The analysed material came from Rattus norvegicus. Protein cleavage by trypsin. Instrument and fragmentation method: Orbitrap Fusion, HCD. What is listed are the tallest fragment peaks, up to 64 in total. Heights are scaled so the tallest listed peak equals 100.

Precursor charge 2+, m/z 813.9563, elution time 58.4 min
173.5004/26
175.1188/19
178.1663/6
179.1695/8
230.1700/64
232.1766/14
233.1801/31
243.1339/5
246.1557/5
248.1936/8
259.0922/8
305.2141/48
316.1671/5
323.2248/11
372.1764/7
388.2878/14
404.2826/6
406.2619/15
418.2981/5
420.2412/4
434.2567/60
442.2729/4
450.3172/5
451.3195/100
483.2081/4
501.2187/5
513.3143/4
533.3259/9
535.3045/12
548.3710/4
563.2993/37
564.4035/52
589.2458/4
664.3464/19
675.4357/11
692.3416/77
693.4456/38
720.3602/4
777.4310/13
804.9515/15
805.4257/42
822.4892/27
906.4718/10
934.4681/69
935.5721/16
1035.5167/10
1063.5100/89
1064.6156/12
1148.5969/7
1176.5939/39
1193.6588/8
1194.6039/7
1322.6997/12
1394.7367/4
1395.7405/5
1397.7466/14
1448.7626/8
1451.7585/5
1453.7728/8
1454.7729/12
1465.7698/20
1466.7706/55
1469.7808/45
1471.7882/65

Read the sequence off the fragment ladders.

The precursor sits at m/z 813.9563 with charge 2+, so the neutral mass is 1625.898 Da.

y series, C-terminal end first, starting from the mass of water plus a proton (19.018):
y1 451.3195: +432.3017 = K(+304.21)
y2 564.4035: +113.0840 = L/I
y3 693.4456: +129.0421 = E
y4 822.4892: +129.0436 = E
y5 935.5721: +113.0829 = L/I
y6 1064.6156: +129.0435 = E
y7 1193.6588: +129.0432 = E
The gap from the last y ion to the whole peptide (MH+) is 433.25, which corresponds to E with the terminal +304.21

The b ladder begins at 1.007 (a proton) and is read from the N-terminus:
b1 434.2567: +433.2494 = E with the terminal +304.21
b2 563.2993: +129.0426 = E
b3 692.3416: +129.0423 = E
b4 805.4257: +113.0841 = L/I
b5 934.4681: +129.0424 = E
b6 1063.5100: +129.0419 = E
b7 1176.5939: +113.0839 = L/I
How far from the last b ion to MH+ minus water? 432.30 = K(+304.21)

The peptide in the match is [TMTpro]-EEELEELK[TMTpro], at 1625.901 Da by calculation. The steps do not tell L from I, so the letters chosen there are not shown by the ladders.

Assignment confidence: 0.99
Marked peaks:
| m/z | ion |
|---|---|
| 451.3195 | y1 +K[TMTpro] |
| 564.4035 | y2 +L |
| 693.4456 | y3 +E |
| 822.4892 | y4 +E |
| 935.5721 | y5 +L |
| 1064.6156 | y6 +E |
| 1193.6588 | y7 +E |
| 434.2567 | b1 +[TMTpro]-E |
| 563.2993 | b2 +E |
| 692.3416 | b3 +E |
| 805.4257 | b4 +L |
| 934.4681 | b5 +E |
| 1063.5100 | b6 +E |
| 1176.5939 | b7 +L |
| 675.4357 | y3-H2O |
| 406.2619 | a1 |
| 535.3045 | a2 |
| 664.3464 | a3 |
| 777.4310 | a4 |
| 906.4718 | a5 |
| 1035.5167 | a6 |
| 1148.5969 | a7 |
| 804.9515 | precursor-H2O++ |
| 243.1339 | internal EL |
| 259.0922 | internal EE |
| 372.1764 | internal EEL |
| 501.2187 | internal EELE |
| 305.2141 | cleaved tag |